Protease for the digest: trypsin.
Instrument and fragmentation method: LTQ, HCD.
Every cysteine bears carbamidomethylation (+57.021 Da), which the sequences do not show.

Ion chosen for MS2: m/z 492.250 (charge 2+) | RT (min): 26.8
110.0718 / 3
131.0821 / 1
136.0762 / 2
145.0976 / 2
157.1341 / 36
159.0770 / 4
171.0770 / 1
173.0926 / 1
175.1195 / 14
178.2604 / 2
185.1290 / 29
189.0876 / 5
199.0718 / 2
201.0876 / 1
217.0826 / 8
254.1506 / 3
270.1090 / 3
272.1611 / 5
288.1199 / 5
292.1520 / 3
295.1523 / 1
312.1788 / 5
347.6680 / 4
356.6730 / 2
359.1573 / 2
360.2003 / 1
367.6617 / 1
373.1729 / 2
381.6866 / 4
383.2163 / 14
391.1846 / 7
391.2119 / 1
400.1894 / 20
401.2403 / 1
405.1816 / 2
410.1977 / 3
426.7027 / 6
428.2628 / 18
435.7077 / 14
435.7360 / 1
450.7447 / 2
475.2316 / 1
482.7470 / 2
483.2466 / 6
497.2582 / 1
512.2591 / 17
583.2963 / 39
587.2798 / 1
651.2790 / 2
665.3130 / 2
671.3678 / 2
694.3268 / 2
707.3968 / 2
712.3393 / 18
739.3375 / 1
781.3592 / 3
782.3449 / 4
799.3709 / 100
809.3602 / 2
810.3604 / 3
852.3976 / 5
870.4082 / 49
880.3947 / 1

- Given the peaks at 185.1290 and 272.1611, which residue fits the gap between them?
  For a gap of 87.0321, the match is serine (S), with residue mass 87.0320.

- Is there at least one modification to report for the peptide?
  No, nothing to report.

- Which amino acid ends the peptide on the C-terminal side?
  Arginine [R].

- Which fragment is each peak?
  110.0718 -> H immonium, 131.0821 -> int AS-CO, 157.1341 -> a2, 159.0770 -> int AS, 173.0926 -> int EA-CO, 175.1195 -> y1, 185.1290 -> b2, 189.0876 -> int SE-CO, 199.0718 -> int SE-H2O, 201.0876 -> int EA, 217.0826 -> int SE, 254.1506 -> b3-H2O, 270.1090 -> int ASE-H2O, 272.1611 -> b3, 288.1199 -> int ASE, 292.1520 -> y5(2+), 295.1523 -> y2-NH3, 312.1788 -> y2, 347.6680 -> y6-H2O(2+), 356.6730 -> y6(2+), 359.1573 -> int ASEA, 383.2163 -> y3, 391.1846 -> y7-H2O(2+), 400.1894 -> y7(2+), 426.7027 -> y8-H2O(2+), 435.7077 -> y8(2+), 483.2466 -> precursor-H2O(2+), 512.2591 -> y4, 583.2963 -> y5, 694.3268 -> y6-H2O, 712.3393 -> y6, 781.3592 -> y7-H2O, 782.3449 -> y7-NH3, 799.3709 -> y7, 852.3976 -> y8-H2O, 870.4082 -> y8

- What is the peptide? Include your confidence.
  - IASEAEAHR (secure, 99%)

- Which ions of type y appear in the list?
  y1, y2, y3, y4, y5, y6, y7 and y8.

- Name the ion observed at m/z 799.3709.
  The ion at m/z 799.3709 is y7, corresponding to the last 7 residues (SEAEAHR), charge 1+.